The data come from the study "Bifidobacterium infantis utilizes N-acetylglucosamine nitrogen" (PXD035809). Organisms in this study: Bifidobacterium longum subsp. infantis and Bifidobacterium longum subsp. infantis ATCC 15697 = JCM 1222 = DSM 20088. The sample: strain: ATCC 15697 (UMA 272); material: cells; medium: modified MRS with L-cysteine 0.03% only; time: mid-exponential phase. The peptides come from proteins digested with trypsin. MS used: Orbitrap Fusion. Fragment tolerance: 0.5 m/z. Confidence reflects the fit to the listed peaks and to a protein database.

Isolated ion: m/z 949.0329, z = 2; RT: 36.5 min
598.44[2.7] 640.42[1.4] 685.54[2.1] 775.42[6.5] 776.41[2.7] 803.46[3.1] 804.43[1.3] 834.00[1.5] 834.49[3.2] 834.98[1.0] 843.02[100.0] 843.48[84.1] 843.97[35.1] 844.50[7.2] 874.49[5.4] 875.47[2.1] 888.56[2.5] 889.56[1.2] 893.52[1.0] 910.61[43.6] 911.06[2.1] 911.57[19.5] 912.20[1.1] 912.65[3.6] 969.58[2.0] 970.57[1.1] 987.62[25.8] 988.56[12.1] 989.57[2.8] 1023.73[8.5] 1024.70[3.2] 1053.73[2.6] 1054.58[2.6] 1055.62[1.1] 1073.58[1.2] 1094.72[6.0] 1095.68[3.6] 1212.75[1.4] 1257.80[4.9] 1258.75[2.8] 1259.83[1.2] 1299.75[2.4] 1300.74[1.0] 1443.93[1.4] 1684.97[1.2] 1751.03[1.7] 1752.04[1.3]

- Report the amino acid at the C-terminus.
  Residue: lysine (K).

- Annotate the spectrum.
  {"y5": 598.44, "y6": 685.54, "y8": 910.61, "y9": 1023.73, "y10": 1094.72, "y11": 1257.80, "y15^2+": 843.02, "b6": 640.42, "b7": 803.46, "b8": 874.49, "b9": 987.62, "b11": 1212.75, "b12": 1299.75, "b16": 1751.03, "b9-H2O": 969.58, "a7": 775.42, "b7 iso1": 804.43, "b8 iso1": 875.47, "b9 iso1": 988.56, "y9 iso1": 1024.70, "y10 iso1": 1095.68, "y11 iso1": 1258.75, "b12 iso1": 1300.74, "b16 iso1": 1752.04}

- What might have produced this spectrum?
  LVPGSWYALPQSPQLLK (confidence 99%)